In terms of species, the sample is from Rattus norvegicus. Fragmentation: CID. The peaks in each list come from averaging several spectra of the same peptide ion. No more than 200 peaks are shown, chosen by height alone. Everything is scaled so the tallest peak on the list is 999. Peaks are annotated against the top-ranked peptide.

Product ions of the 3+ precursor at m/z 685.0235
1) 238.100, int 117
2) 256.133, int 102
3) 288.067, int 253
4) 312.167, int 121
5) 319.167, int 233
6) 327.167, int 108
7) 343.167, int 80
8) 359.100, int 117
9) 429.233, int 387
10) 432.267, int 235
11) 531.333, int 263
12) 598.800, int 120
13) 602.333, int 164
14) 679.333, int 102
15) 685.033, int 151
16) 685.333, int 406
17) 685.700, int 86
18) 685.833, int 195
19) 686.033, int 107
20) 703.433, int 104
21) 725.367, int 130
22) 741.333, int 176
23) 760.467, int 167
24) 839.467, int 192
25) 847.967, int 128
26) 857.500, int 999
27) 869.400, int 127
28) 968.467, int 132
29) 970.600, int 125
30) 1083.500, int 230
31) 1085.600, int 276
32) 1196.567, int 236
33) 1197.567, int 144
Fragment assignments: 319.17 y3 +SGR | 432.27 y4 +L | 531.33 y5 +V | 703.43 y7 +TA | 857.50 y9 +PG | 429.23 y9²⁺ | 970.60 y10 +L | 1085.60 y11 +D | 847.97 y18²⁺ | 741.33 b8 | 869.40 b10 +AG | 968.47 b11 +V | 1083.50 b12 +D | 1196.57 b13 +L | 839.47 y9-H2O | 679.33 prec-NH3³⁺ | 685.03 prec³⁺ | 256.13 int PGT | 327.17 int PGTA | 343.17 int AGVD | 1197.57 b13+i
Possible sequences:
  DGDAPLTAAGVDLPGTAVLSGR (probable)
Mods: none
Chemical formula: C87H145N25O32
Backbone bonds with an ion: 10 of 21
Residues whose order the peaks leave open: D1-A4, P5-A8, A9-G10, P14-G15, T16-A17, S20-R22